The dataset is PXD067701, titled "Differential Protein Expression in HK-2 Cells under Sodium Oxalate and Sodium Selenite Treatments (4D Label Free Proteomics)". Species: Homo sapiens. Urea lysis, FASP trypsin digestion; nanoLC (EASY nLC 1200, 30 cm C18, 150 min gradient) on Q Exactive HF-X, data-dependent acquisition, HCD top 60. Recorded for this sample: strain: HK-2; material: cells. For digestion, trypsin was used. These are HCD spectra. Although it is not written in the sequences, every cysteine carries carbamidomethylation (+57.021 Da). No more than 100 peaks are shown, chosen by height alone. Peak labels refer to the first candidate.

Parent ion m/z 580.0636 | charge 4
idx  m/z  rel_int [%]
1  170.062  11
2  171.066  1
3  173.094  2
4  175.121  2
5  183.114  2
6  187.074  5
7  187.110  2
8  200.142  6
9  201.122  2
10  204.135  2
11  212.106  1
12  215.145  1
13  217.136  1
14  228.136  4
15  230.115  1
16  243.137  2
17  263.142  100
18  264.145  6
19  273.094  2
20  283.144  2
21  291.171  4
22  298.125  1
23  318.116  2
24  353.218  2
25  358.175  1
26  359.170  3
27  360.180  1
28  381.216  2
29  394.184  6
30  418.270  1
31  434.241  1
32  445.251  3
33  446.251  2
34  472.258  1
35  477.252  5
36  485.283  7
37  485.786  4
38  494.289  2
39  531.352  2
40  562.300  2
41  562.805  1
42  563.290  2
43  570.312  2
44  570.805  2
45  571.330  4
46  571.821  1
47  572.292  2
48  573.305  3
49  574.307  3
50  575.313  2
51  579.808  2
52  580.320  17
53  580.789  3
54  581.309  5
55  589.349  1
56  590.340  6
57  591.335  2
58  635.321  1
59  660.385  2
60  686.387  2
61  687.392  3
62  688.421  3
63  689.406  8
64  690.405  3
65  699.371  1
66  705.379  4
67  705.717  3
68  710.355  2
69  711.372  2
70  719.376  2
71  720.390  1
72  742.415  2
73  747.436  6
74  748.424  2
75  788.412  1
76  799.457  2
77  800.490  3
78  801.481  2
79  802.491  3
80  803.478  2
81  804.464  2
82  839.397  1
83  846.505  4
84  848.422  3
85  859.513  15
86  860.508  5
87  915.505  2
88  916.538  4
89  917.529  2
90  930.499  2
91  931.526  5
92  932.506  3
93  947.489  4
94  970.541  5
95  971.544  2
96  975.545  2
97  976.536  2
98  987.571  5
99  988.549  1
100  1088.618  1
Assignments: y4 = 418.270, y5 = 531.352, y6 = 660.385, y7 = 747.436, y8 = 846.505, y9 = 975.545, y10 = 1088.618, y14^2 = 788.412, y4-NH3^2 = 201.122, b2-NH3 = 298.125, b7-H2O = 839.397
Top hit: WQEGLKDDEKLEVSELATVK, 0.90
Mods: none
Monoisotopic mass: 2316.1849 Da
Error: +17.4 ppm
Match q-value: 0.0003
Source protein: Transcriptional regulator ATRX (ATRX, P46100)
Protein positions: 1641-1660
Measured neutral mass: 2316.225 Da